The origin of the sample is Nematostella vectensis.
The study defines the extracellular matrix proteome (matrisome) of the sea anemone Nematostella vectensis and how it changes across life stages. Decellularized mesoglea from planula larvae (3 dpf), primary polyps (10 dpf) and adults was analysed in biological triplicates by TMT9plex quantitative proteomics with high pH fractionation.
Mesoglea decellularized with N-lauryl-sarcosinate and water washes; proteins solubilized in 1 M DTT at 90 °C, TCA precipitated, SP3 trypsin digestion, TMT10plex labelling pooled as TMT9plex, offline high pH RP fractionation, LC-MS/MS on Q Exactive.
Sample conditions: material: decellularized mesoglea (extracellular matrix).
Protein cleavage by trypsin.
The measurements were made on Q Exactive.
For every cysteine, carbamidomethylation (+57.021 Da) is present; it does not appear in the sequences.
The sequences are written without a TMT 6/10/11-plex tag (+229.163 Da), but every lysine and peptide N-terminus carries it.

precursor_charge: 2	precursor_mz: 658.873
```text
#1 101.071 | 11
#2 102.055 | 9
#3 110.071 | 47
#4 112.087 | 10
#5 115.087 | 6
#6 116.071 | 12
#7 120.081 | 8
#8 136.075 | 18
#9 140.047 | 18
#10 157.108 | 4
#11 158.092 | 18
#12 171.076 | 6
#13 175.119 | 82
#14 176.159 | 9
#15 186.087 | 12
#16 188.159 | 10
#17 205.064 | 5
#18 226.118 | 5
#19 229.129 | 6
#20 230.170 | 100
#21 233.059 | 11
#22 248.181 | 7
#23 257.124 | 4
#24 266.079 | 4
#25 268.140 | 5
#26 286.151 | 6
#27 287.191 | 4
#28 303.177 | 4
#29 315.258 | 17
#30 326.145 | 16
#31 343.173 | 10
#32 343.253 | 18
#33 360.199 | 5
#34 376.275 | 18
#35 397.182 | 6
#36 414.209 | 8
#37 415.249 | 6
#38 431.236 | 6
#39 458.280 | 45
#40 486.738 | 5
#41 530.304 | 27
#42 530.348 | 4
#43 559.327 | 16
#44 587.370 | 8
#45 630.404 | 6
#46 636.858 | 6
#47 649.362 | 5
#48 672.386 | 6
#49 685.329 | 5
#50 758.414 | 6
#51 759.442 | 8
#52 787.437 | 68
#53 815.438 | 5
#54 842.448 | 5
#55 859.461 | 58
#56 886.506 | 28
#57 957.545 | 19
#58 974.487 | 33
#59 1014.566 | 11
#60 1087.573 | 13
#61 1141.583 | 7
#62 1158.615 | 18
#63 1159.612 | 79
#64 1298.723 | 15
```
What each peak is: y1 175.119, y2 303.177, y3 360.199, y4 431.236, y5 530.304, y7 758.414, y8 859.461, y9 974.487, b1 343.253, b2 458.280, b3 559.327, b5 787.437, b6 886.506, b7 957.545, b8 1014.566, y1-H2O 157.108, y1-NH3 158.092, y2-NH3 286.151, y3-NH3 343.173, y4-NH3 414.209, a1 315.258, a5 759.442, int GQ 186.087, int AGQ 257.124, immonium Q 101.071, immonium E 102.055, immonium R-NH3 112.087, cleaved tag 230.170
Best candidate: LDTVEVAGQR (secure)
Modifications: only the fixed ones; Share of listed intensity explained: 61%; Bond coverage: 8 of 9; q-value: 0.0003; Source protein: Prenylcysteine lyase domain-containing protein (NEMVEDRAFT_v1g22904, A7S5I0); Residues: 43-52; Stretches of unproven order: V4-E5